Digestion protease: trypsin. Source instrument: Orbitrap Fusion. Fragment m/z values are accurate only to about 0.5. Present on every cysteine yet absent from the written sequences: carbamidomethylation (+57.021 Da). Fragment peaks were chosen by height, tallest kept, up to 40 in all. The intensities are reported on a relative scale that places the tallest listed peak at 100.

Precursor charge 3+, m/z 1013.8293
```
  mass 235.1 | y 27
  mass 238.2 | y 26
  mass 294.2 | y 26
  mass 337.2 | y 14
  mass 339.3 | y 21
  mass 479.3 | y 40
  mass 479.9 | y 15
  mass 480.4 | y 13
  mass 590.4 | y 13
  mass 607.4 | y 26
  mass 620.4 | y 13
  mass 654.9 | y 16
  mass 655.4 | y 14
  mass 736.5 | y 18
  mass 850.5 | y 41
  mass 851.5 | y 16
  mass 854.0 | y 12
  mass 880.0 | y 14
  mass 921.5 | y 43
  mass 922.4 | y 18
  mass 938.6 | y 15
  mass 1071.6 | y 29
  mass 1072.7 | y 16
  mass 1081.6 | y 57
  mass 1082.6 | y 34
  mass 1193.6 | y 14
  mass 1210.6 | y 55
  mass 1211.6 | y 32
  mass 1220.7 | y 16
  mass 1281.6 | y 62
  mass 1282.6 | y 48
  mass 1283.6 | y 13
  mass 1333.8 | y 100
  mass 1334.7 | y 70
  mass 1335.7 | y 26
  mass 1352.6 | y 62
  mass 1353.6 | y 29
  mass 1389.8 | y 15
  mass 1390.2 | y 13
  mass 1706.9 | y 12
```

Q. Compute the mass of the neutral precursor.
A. Taking the proton mass 1.00728 off the m/z and then multiplying by 3 gives 3038.466 Da.

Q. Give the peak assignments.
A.
- 294.2: y2 +FK
- 479.3: y4 +GQ
- 607.4: y5 +Q
- 736.5: y6 +E
- 850.5: y7 +N
- 921.5: y8 +A
- 1081.6: y9 +C
- 1210.6: y10 +E
- 1281.6: y11 +A
- 1352.6: y12 +A
- 1706.9: y16
- 854.0: y16++
- 938.6: b8
- 1220.7: b11 +PNA
- 1333.8: b12 +L
- 880.0: b17++
- 590.4: y5-NH3
- 1193.6: y10-NH3
- 235.1: a2
- 851.5: y7 M+1
- 922.4: y8 M+1
- 1082.6: y9 M+1
- 1211.6: y10 M+1
- 1282.6: y11 M+1
- 1334.7: b12 M+1
- 1353.6: y12 M+1

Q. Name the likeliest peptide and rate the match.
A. DFPIQSIHPNALPASVAAECANEQGQFK
Confidence in the match: 0.99

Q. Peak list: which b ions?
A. b8, b11, b12 and b17.

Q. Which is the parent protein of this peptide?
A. DSBA oxidoreductase (Nmar_1181, A9A5S2), residues 137 to 164.